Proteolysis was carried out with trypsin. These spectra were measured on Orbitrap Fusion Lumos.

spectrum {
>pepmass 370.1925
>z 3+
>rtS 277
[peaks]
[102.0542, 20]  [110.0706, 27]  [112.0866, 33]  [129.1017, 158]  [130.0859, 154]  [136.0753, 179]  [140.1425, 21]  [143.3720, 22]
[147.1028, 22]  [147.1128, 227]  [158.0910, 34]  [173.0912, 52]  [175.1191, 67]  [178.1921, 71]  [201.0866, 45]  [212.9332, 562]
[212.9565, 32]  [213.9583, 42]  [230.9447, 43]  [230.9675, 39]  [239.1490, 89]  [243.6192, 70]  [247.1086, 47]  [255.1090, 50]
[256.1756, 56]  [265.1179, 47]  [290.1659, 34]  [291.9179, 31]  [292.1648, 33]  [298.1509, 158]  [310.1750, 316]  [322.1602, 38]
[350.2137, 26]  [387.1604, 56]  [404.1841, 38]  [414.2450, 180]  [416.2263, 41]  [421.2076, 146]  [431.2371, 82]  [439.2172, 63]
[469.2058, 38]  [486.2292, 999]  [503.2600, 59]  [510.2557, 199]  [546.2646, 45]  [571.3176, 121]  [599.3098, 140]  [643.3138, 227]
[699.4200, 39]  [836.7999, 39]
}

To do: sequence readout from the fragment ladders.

For precursor m/z 370.1925 and charge 3+: neutral mass 1107.556 Da.

y ladder from the C-terminus, baseline water + proton = 19.018:
y1 147.1128: +128.0950 = K
y2 310.1750: +163.0622 = Y
y3 439.2172: +129.0422 = E
y4 510.2557: +71.0385 = A
From the final y ion to the full peptide (MH+): 598.31 = a gap that this step does not resolve

The b ions, taken from the N-terminus, build up from a proton (1.007):
b2 256.1756: +255.1683 = maybe R + V; order not shown
b4 486.2292: +230.0536 = maybe D + D
b5 599.3098: +113.0806 = L/I

These steps get as far as [gap 255.1683][gap 230.0536]LAEYK, leaving the gaps open. Read L as L or I.

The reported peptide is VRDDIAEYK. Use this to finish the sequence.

255.1683 = VR (calculated 255.170)
230.0536 = DD (calculated 230.054)
The whole peptide comes to 1107.556 Da, against 1107.556 measured.

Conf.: secure
Ion assignments: E immonium (102.0542) | R-NH3 immonium (112.0866) | y1-H2O (129.1017) | y1-NH3 (130.0859) | Y immonium (136.0753) | y1 (147.1128) | internal AE-CO (173.0912) | internal AE (201.0866) | b2-NH3 (239.1490) | b4++ (243.6192) | b2 (256.1756) | y2-H2O (292.1648) | y2 (310.1750) | internal RDD (387.1604) | y3-H2O (421.2076) | y3 (439.2172) | b4-NH3 (469.2058) | b4 (486.2292) | y4 (510.2557) | a5 (571.3176) | b5 (599.3098)